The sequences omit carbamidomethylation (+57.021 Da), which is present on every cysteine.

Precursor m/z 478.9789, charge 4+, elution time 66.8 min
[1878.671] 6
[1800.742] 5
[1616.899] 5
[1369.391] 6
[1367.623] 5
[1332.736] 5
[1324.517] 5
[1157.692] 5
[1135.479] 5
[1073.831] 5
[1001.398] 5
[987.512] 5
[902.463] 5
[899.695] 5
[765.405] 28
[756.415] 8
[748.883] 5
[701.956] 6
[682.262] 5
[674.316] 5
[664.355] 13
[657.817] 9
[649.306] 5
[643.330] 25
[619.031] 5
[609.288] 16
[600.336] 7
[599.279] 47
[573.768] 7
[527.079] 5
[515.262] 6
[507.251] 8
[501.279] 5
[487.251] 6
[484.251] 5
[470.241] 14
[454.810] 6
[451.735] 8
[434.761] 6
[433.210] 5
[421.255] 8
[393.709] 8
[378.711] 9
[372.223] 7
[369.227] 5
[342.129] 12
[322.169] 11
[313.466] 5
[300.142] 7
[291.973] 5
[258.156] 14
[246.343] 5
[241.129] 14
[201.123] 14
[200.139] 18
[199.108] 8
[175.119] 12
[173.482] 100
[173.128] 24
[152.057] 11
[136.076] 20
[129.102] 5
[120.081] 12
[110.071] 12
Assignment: TRPEDPADEHTGWVFR
ID confidence: 0.99
Close rivals: none found
Formula: C84H121N25O27
Calculated monoisotopic mass: 1911.8864 Da
Bond coverage: 10 of 15
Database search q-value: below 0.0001
Protein: Uncharacterized protein (CHLRE_12g538100v5, A8IVD4)
Precursor neutral mass: 1911.886 Da
Ions assigned:
[1878.671] 6 [unknown]
[1800.742] 5 [unknown]
[1616.899] 5 [unknown]
[1369.391] 6 [unknown]
[1367.623] 5 [unknown]
[1332.736] 5 [unknown]
[1324.517] 5 [unknown]
[1157.692] 5 [unknown]
[1135.479] 5 [unknown]
[1073.831] 5 [unknown]
[1001.398] 5 [unknown]
[987.512] 5 [unknown]
[902.463] 5 [y7+]
[899.695] 5 [unknown]
[765.405] 28 [y6+]
[756.415] 8 [unknown]
[748.883] 5 [unknown]
[701.956] 6 [unknown]
[682.262] 5 [unknown]
[674.316] 5 [unknown]
[664.355] 13 [y5+]
[657.817] 9 [y11++]
[649.306] 5 [y11-NH3++]
[643.330] 25 [unknown]
[619.031] 5 [unknown]
[609.288] 16 [y10++]
[600.336] 7 [unknown]
[599.279] 47 [b5+]
[573.768] 7 [y9++]
[527.079] 5 [unknown]
[515.262] 6 [unknown]
[507.251] 8 [y8-H2O++]
[501.279] 5 [unknown]
[487.251] 6 [unknown]
[484.251] 5 [b4+]
[470.241] 14 [unknown]
[454.810] 6 [unknown]
[451.735] 8 [y7++]
[434.761] 6 [unknown]
[433.210] 5 [unknown]
[421.255] 8 [y3+]
[393.709] 8 [unknown]
[378.711] 9 [unknown]
[372.223] 7 [unknown]
[369.227] 5 [unknown]
[342.129] 12 [int(PED)]
[322.169] 11 [unknown]
[313.466] 5 [unknown]
[300.142] 7 [b5++]
[291.973] 5 [unknown]
[258.156] 14 [b2+]
[246.343] 5 [unknown]
[241.129] 14 [b2-NH3+]
[201.123] 14 [unknown]
[200.139] 18 [unknown]
[199.108] 8 [unknown]
[175.119] 12 [y1+]
[173.482] 100 [unknown]
[173.128] 24 [unknown]
[152.057] 11 [unknown]
[136.076] 20 [unknown]
[129.102] 5 [unknown]
[120.081] 12 [F immonium]
[110.071] 12 [H immonium]
Further peaks fit a co-eluting peptide: KPDFDAYIDPQK, charge 3, m/z 479.57; its peaks: 372.223 [y3+], 487.251 [y4+], 600.336 [y5+], 674.316 [b6+]

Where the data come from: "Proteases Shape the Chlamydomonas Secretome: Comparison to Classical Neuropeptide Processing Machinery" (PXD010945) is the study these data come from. In terms of species, the sample is from Chlamydomonas reinhardtii. Sample details: material: soluble secretome of mating gametes; extract: SDS-PAGE gel slice, tryptic digest. The proteins were cleaved with trypsin. Peptides were fragmented with HCD and the spectra were recorded on Orbitrap Fusion.